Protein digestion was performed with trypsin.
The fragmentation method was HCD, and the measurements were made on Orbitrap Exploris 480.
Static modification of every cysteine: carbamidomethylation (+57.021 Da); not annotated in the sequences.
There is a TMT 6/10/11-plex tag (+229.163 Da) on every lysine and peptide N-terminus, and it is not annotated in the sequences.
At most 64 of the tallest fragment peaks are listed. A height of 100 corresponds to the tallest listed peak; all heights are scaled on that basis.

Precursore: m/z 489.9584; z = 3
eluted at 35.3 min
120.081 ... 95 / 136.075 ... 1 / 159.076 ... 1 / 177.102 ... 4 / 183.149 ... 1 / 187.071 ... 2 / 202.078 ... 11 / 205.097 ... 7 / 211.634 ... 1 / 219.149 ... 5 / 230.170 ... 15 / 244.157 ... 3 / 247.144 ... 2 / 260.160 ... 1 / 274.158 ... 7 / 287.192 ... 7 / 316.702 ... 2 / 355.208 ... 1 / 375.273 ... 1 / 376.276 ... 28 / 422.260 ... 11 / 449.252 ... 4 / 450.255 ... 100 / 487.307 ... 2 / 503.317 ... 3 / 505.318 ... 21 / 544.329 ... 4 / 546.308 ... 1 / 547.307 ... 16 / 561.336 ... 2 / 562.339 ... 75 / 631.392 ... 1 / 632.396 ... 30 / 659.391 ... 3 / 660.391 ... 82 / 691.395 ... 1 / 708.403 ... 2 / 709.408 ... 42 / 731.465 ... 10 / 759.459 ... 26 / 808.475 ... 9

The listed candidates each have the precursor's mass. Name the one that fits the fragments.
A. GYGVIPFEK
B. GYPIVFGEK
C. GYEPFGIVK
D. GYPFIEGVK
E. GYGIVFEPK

B, sequence GYPIVFGEK. Matched ions (b and y): 4 for A, 11 for B, 3 for C, 4 for D and 3 for E.

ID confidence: 99%
Peak labels:
imm F: 120.08
imm Y: 136.08
internal GE-CO: 159.08
internal FG-CO: 177.10
internal GE: 187.07
internal FG: 205.10
internal VF-CO: 219.15
intact tag: 230.17
y2-H2O++: 244.16
internal VF: 247.14
b1: 287.19
y4++: 355.21
y1: 376.28
a2: 422.26
b2: 450.26
y2-H2O: 487.31
y2: 505.32
y3-H2O: 544.33
b3: 547.31
y3: 562.34
a4: 632.40
b4: 660.39
y4-H2O: 691.40
y4: 709.41
a5: 731.47
b5: 759.46
y5: 808.48